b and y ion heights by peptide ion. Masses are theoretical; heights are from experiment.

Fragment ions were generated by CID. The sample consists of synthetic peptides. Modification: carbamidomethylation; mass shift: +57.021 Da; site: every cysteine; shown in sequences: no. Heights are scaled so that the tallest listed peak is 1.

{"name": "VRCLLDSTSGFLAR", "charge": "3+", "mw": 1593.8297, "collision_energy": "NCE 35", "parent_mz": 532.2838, "mz": [246.156, 325.685, 359.240, 376.208, 379.205, 419.725, 422.721, 473.245, 477.238, 506.309, 516.761, 545.271, 563.330, 618.806, 642.376, 650.362, 675.348, 710.866, 751.410, 757.403, 838.442, 844.435, 945.482, 953.469], "height": [0.13, 0.22, 0.26, 0.09, 0.09, 0.13, 0.13, 0.61, 0.09, 0.43, 0.52, 0.17, 1.00, 0.22, 0.13, 0.87, 0.26, 0.13, 0.09, 0.13, 0.04, 0.04, 0.09, 0.09], "annotation": ["y2", "y6++", "y3", "y7++", "b6++", "y8++", "b7++", "b8++", "y9++", "y4", "b9++", "b10++", "y5", "b11++", "b5", "y6", "b12++", "b13++", "y7", "b6", "y8", "b7", "b8", "y9"]}

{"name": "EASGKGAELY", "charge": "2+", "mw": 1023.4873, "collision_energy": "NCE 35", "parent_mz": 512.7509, "mz": [182.081, 201.087, 295.165, 369.195, 412.711, 422.214, 424.208, 473.235, 495.245, 552.266, 601.294, 680.361, 730.337, 737.383, 824.415, 843.421], "height": [1.00, 0.03, 0.41, 0.02, 0.34, 0.24, 0.08, 0.02, 0.19, 0.05, 0.03, 0.02, 0.10, 0.05, 0.14, 0.69], "annotation": ["y1", "b2", "y2", "y7++", "y8++", "b9++", "y3", "b5", "y4", "y5", "b7", "y6", "b8", "y7", "y8", "b9"]}

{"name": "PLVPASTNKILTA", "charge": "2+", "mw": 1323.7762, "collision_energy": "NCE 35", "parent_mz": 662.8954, "mz": [211.144, 304.187, 310.213, 454.764, 478.302, 508.293, 511.306, 545.366, 557.827, 565.334, 567.848, 614.369, 618.372, 760.456, 780.425, 847.488, 908.520, 918.525, 1015.578, 1021.604, 1114.647, 1134.688], "height": [0.17, 0.01, 0.32, 0.02, 0.03, 0.11, 0.04, 0.02, 0.09, 0.04, 0.09, 0.01, 0.10, 0.03, 0.01, 0.04, 0.05, 0.02, 1.00, 0.07, 0.07, 0.13], "annotation": ["b2", "y3", "b3", "b9++", "b5", "y10++", "b10++", "y5", "y11++", "b6", "b11++", "y12++", "b12++", "y7", "b8", "y8", "b9", "y9", "y10", "b10", "y11", "b11"]}

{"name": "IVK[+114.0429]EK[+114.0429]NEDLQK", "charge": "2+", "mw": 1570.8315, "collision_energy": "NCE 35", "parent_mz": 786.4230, "mz": [275.171, 388.255, 455.298, 503.282, 584.340, 592.799, 632.325, 649.341, 680.347, 713.370, 729.881, 746.368, 826.478, 940.521, 988.506, 1069.564, 1117.548, 1184.591, 1297.675, 1359.686, 1425.733], "height": [0.04, 0.15, 0.21, 0.15, 0.10, 0.01, 0.11, 0.03, 1.00, 0.22, 0.86, 0.24, 0.14, 0.06, 0.27, 0.09, 0.34, 0.16, 0.10, 0.07, 0.07], "annotation": ["y2", "y3", "b3", "y4", "b4", "b8++", "y5", "b9++", "y9++", "b10++", "y10++", "y6", "b5", "b6", "y7", "b7", "y8", "b8", "b9", "y9", "b10"]}

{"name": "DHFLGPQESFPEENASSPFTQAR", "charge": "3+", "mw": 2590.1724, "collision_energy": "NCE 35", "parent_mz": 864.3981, "mz": [253.093, 360.195, 374.215, 400.162, 403.711, 462.714, 475.262, 506.230, 513.246, 539.767, 570.267, 579.764, 604.289, 622.331, 628.291, 668.810, 692.812, 717.336, 719.383, 757.333, 790.871, 795.378, 806.416, 814.355, 834.387, 849.873, 893.448, 898.908, 924.421, 936.905, 962.937, 964.485, 985.432, 1011.453, 1039.974, 1058.966, 1078.528, 1096.516, 1109.490, 1158.521, 1170.051, 1173.519, 1207.570, 1209.038, 1336.613, 1384.617, 1433.666, 1513.659, 1580.734, 1785.771, 1872.803], "height": [0.01, 0.05, 0.02, 0.04, 0.02, 0.02, 0.07, 0.05, 0.10, 0.03, 0.10, 0.04, 0.04, 0.04, 0.04, 0.02, 0.02, 1.00, 0.83, 0.13, 0.19, 0.06, 0.46, 0.18, 0.14, 0.82, 0.99, 0.02, 0.10, 0.29, 0.03, 0.15, 0.04, 0.16, 0.09, 0.15, 0.15, 0.04, 0.09, 0.61, 0.03, 0.10, 0.05, 0.07, 0.03, 0.03, 0.16, 0.02, 0.01, 0.02, 0.01], "annotation": ["b2", "y6++", "y3", "b3", "y7++", "b8++", "y4", "b9++", "b4", "y10++", "b5", "b10++", "y11++", "y5", "b11++", "y12++", "b12++", "y13++", "y6", "b13++", "y14++", "b7", "y7", "b14++", "y15++", "b15++", "y8", "y16++", "b8", "b17++", "y17++", "y9", "b18++", "b9", "y19++", "b19++", "y10", "y20++", "b20++", "b10", "y21++", "b21++", "y11", "b22++", "y12", "b12", "y13", "b13", "y14", "b16", "b17"]}

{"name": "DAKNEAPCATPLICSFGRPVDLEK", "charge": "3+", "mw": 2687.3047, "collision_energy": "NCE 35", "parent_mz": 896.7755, "mz": [315.166, 389.239, 429.209, 443.690, 504.266, 558.252, 629.289, 700.388, 710.866, 815.935, 866.459, 913.510, 957.409, 981.992, 994.969, 1030.519, 1058.457, 1060.579, 1066.037, 1093.030, 1130.559, 1147.611, 1150.544, 1187.580, 1207.086, 1271.607, 1307.641, 1630.862], "height": [0.02, 0.06, 0.02, 0.02, 0.01, 0.04, 0.10, 0.03, 0.01, 0.07, 0.05, 0.02, 0.02, 0.04, 0.03, 1.00, 0.03, 0.01, 0.37, 0.02, 0.17, 0.02, 0.15, 0.33, 0.02, 0.05, 0.03, 0.02], "annotation": ["b3", "y3", "b4", "b8++", "y4", "b5", "b6", "y6", "y12++", "y14++", "y15++", "y8", "b9", "y17++", "b18++", "y18++", "b10", "y9", "y19++", "b20++", "y20++", "y10", "b21++", "y21++", "b22++", "b23++", "y11", "y14"]}

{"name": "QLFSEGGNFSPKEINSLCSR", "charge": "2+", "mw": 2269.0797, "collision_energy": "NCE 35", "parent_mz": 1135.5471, "mz": [389.218, 422.182, 535.266, 602.311, 622.298, 662.314, 719.336, 736.341, 776.383, 804.894, 824.902, 833.379, 849.425, 897.926, 941.442, 978.467, 980.447, 1004.975, 1014.976, 1048.491, 1067.479, 1071.518, 1106.562, 1203.615, 1290.647, 1292.627, 1421.670, 1437.715, 1534.754, 1551.758, 1608.780, 1648.797, 1665.801, 1881.876], "height": [0.03, 0.06, 0.09, 0.12, 0.18, 0.03, 0.09, 0.42, 0.12, 0.03, 0.06, 0.39, 0.42, 0.12, 0.27, 0.42, 0.06, 0.12, 0.18, 0.06, 0.09, 0.24, 0.15, 1.00, 0.45, 0.21, 0.09, 0.24, 0.12, 0.06, 0.03, 0.06, 0.21, 0.03], "annotation": ["b3", "y3", "y4", "y10++", "y5", "b6", "b7", "y6", "y13++", "y14++", "b15++", "b8", "y7", "y16++", "y17++", "y8", "b9", "b18++", "y18++", "b19++", "b10", "y19++", "y9", "y10", "y11", "b12", "b13", "y12", "b14", "y13", "y14", "b15", "y15", "y17"]}

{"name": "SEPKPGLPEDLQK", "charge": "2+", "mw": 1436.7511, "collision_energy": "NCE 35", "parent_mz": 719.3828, "mz": [388.255, 498.772, 503.282, 562.819, 611.346, 646.330, 709.388, 729.378, 842.462, 899.483, 935.483, 996.536, 1050.510, 1124.631, 1163.594, 1221.684, 1291.653], "height": [0.07, 0.08, 0.04, 0.03, 0.98, 0.01, 0.06, 0.18, 0.02, 0.04, 0.02, 1.00, 0.08, 0.01, 0.02, 0.04, 0.03], "annotation": ["y3", "y9++", "y4", "y10++", "y11++", "b12++", "b7", "y6", "y7", "y8", "b9", "y9", "b10", "y10", "b11", "y11", "b12"]}

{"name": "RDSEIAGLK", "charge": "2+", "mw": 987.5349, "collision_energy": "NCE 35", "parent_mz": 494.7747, "mz": [147.113, 260.197, 272.135, 317.218, 336.669, 359.167, 365.180, 388.255, 488.210, 501.340, 601.294, 630.382, 672.331, 717.414, 729.353, 832.441, 842.437], "height": [0.11, 0.09, 0.10, 0.25, 0.03, 0.03, 0.04, 0.20, 0.27, 0.10, 0.17, 0.02, 0.34, 0.14, 0.83, 0.08, 1.00], "annotation": ["y1", "y2", "b2", "y3", "b6++", "b3", "b7++", "y4", "b4", "y5", "b5", "y6", "b6", "y7", "b7", "y8", "b8"]}

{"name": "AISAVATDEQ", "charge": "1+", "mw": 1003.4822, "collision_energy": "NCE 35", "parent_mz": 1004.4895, "mz": [343.198, 391.146, 442.266, 492.194, 513.303, 563.231, 614.351, 662.299, 729.378, 733.336, 820.368, 858.420], "height": [0.01, 0.01, 0.10, 0.10, 0.18, 0.36, 0.15, 0.17, 0.39, 0.10, 0.28, 1.00], "annotation": ["b4", "y3", "b5", "y4", "b6", "y5", "b7", "y6", "b8", "y7", "y8", "b9"]}

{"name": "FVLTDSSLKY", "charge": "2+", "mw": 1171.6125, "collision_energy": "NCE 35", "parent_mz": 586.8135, "mz": [182.081, 247.144, 310.176, 360.228, 423.260, 461.276, 463.745, 496.277, 510.292, 576.303, 597.324, 663.335, 712.351, 750.367, 813.399, 863.451, 926.483, 991.546, 1025.551], "height": [0.10, 0.36, 0.09, 0.09, 0.03, 0.05, 0.09, 0.10, 0.03, 0.05, 0.05, 0.02, 0.13, 0.02, 0.30, 0.22, 1.00, 0.34, 0.02], "annotation": ["y1", "b2", "y2", "b3", "y3", "b4", "y8++", "b9++", "y4", "b5", "y5", "b6", "y6", "b7", "y7", "b8", "y8", "b9", "y9"]}

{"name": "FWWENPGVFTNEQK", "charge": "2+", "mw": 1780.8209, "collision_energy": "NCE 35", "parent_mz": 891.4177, "mz": [275.171, 334.155, 404.214, 518.257, 520.234, 567.283, 619.305, 631.804, 649.277, 724.844, 763.320, 766.373, 817.884, 860.373, 865.441, 917.394, 922.463, 1016.462, 1019.516, 1133.559, 1163.531, 1262.601, 1264.579, 1378.621, 1448.680, 1507.664, 1635.723], "height": [0.01, 0.12, 0.02, 0.07, 0.10, 0.02, 0.18, 0.02, 0.15, 0.26, 0.34, 0.58, 0.02, 0.04, 0.07, 0.02, 0.08, 0.24, 1.00, 0.33, 0.07, 0.14, 0.06, 0.01, 0.13, 0.02, 0.02], "annotation": ["y2", "b2", "y3", "y4", "b3", "y10++", "y5", "y11++", "b4", "y12++", "b5", "y6", "y13++", "b6", "y7", "b7", "y8", "b8", "y9", "y10", "b9", "y11", "b10", "b11", "y12", "b12", "b13"]}